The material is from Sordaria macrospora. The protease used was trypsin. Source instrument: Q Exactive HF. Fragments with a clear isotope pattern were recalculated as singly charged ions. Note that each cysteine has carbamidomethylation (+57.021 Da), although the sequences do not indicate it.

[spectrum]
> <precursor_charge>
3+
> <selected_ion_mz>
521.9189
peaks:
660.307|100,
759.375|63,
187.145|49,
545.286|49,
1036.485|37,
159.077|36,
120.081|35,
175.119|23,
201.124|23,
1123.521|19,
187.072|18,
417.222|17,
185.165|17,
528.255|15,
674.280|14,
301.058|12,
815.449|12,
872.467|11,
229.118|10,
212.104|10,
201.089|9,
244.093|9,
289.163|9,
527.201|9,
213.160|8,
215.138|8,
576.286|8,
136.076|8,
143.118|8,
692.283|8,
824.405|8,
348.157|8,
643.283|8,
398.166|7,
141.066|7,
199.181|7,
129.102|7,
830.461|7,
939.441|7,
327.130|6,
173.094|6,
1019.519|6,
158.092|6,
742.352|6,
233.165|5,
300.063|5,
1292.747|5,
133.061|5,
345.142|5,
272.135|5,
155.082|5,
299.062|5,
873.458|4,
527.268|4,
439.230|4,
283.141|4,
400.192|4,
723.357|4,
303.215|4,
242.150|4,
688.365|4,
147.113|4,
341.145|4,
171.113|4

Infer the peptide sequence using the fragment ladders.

Precursor at m/z 521.9189 and 3+, hence neutral mass 1562.735 Da.

In the y series, reading runs from the C-terminus and begins at water plus a proton (19.018):
y1 175.119: +156.101 = R
y2 289.163: +114.044 = N
y3 417.222: +128.059 = Q
y4 545.286: +128.064 = Q
y5 660.307: +115.021 = D
y6 759.375: +99.068 = V
y7 872.467: +113.092 = L/I
From the last y ion to the intact peptide (MH+): 691.28 = an open gap

The b series is read from the N-terminus and starts from a proton (1.007):
b(n) 187.072: +186.065 = a mass that would fit W, or A + D, or E + G
b(n) 244.093: +57.021 = G
b(n) 345.142: +101.049 = T
b(n) 692.283: +347.141 = an open gap

Sequence with mass gaps: <gap 186.065>GT<gap 347.141>LVDQQNR. Each L may be isoleucine.

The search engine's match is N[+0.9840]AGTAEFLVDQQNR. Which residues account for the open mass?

186.065 = N[+0.9840]A (calculated 186.064)
347.141 = AEF (calculated 347.148)
Its calculated mass is 1562.732 Da, and the precursor gives 1562.735.

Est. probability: 0.98
Peak labels:
120.081  imm F
155.082  internal TA-H2O
158.092  y1-NH3
159.077  a2
173.094  internal TA
175.119  y1
185.165  internal LV-CO
187.072  b2
201.089  internal AE
213.160  internal LV
244.093  b3
272.135  y2-NH3
289.163  y2
327.130  b4-H2O
345.142  b4
348.157  internal AEF
398.166  b5-H2O
400.192  y3-NH3
417.222  y3
527.268  y4-H2O
528.255  y4-NH3
545.286  y4
643.283  y5-NH3
660.307  y5
674.280  b7-H2O
692.283  b7
742.352  y6-NH3
759.375  y6
872.467  y7